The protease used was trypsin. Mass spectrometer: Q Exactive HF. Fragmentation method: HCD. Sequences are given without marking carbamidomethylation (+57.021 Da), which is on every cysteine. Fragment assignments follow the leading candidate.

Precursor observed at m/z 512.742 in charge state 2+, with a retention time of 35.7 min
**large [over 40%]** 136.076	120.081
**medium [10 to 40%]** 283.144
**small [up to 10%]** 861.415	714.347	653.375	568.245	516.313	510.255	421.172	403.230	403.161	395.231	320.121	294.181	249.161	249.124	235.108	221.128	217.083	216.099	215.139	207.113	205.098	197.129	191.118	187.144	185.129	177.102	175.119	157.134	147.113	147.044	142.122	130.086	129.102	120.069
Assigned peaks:
147.11  y1
294.18  y2
395.23  y3
510.26  y4
714.35  y6
861.42  y7
129.10  y1-H2O
130.09  y1-NH3
283.14  a2
177.10  internal FG-CO
205.10  internal FG
217.08  internal DT
221.13  internal TF-CO
249.12  internal TF
421.17  internal GFDT
120.08  imm. F
136.08  imm. Y
Call: YFGFDTFK
Conf.: confident
Modified residues: none
Monoisotopic mass: 1023.4702 Da
Backbone bonds with an ion: 6 of 7
Order not fixed by the main ion series: G3-F4